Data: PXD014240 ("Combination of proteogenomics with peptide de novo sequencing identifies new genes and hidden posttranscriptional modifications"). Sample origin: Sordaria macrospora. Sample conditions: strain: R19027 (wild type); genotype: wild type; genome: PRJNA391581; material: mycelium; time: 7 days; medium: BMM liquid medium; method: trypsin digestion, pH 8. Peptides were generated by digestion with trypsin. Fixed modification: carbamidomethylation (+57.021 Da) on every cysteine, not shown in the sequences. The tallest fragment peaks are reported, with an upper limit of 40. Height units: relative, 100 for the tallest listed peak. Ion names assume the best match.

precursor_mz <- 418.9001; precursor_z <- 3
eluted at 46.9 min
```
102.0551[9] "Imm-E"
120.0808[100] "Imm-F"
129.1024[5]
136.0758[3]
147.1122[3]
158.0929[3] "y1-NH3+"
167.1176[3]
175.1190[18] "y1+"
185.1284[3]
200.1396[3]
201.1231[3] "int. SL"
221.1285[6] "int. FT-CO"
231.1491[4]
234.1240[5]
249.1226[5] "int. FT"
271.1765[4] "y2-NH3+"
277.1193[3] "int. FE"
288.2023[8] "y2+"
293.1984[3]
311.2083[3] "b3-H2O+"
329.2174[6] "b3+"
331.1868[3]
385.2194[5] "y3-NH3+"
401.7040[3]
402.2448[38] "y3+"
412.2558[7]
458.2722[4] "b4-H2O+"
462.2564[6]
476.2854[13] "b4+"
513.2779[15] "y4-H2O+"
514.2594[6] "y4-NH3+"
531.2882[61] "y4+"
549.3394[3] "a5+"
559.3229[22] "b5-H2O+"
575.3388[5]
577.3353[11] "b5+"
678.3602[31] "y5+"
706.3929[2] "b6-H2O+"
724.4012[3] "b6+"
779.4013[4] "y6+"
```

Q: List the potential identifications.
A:
#1 KSLFTFENLR | near certain

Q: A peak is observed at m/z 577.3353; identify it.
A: m/z 577.3353 = b5+; the first 5 residues (KSLFT), charge 1+.